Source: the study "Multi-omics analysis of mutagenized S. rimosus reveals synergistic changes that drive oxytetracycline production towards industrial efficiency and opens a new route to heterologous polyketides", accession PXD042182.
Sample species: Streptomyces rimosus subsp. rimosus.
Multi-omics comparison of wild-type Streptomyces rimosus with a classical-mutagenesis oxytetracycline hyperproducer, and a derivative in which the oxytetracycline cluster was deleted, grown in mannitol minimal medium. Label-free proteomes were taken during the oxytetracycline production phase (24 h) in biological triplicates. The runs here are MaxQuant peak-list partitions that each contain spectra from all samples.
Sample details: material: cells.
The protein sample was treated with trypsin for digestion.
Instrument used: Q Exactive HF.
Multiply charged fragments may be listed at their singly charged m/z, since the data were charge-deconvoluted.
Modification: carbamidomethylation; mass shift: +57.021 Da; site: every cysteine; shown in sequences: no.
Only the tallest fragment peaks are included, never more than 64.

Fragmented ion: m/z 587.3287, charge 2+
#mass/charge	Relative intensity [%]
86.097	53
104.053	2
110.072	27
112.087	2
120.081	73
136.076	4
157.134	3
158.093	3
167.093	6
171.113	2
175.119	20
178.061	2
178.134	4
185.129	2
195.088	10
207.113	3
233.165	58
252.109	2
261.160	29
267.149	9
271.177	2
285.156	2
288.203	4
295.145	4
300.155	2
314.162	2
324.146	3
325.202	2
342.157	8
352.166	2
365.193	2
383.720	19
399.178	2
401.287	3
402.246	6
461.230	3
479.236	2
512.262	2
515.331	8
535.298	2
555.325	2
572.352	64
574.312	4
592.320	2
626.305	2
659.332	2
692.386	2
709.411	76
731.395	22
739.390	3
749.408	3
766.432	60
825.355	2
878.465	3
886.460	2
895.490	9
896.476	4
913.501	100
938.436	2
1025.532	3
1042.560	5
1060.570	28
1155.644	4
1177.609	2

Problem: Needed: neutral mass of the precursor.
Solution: A neutral mass of 1172.643 Da follows from (m/z − 1.00728) × 2.

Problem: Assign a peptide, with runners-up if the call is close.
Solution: LFFGHGLNIR (99%)

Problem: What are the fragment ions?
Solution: y1 +R (175.119); y2 +I (288.203); y3 +N (402.246); y4 +L (515.331); y5 +G (572.352); y6 +H (709.411); y7 +G (766.432); y7(2+) (383.720); y8 +F (913.501); y9 +F (1060.570); b2 +LF (261.160); b6 (659.332); b8 +LN (886.460); y1-17 (158.093); y2-17 (271.177); y5-17 (555.325); y6-17 (692.386); y7-17 (749.408); y8-17 (896.476); a2 (233.165); internal-GH-28 (167.093); internal-GL (171.113); internal-GH (195.088); internal-GHG (252.109); internal-FF-28 (267.149); internal-GLN (285.156); internal-FF (295.145); internal-FGH (342.157); internal-FFG (352.166); internal-GHGL (365.193); internal-FGHG (399.178); immonium L/I (86.097); immonium H (110.072); immonium R-17 (112.087); immonium F (120.081)